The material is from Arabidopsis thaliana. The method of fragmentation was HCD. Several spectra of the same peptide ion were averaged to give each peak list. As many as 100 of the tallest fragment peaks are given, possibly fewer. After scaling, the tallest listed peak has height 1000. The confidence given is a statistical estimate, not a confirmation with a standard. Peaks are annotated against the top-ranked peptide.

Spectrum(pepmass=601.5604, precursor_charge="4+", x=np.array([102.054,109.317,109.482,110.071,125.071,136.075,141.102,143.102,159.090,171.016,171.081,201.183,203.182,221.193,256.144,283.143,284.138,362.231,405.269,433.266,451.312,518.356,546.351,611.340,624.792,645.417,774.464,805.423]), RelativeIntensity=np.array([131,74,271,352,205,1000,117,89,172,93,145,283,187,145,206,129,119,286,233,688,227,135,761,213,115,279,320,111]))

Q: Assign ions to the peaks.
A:
| m/z | ion |
|---|---|
| 102.054 | imm(E) |
| 110.071 | imm(H) |
| 136.075 | imm(Y) |
| 159.090 | imm(W) |
| 256.144 | internal-PW-CO |
| 284.138 | internal-PW |
| 362.231 | b1 |
| 405.269 | a2 |
| 433.266 | b2 |
| 451.312 | y1 |
| 518.356 | a3 |
| 546.351 | b3 |
| 611.340 | y2 |
| 624.792 | y7^2 |
| 645.417 | b4 |
| 774.464 | b5 |
| 805.423 | y4 |

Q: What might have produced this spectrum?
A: (+304.21)-GALVEFYAPWC(+57.02)GHC(+57.02)K(+304.21) (prob. 0.99)

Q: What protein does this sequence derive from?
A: Protein disulfide-isomerase like 2-1 (PDIL2-1, O22263), residues 42 to 56.

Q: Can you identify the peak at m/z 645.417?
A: m/z 645.417 represents b4, namely the first 4 residues (GALV), charge 1+.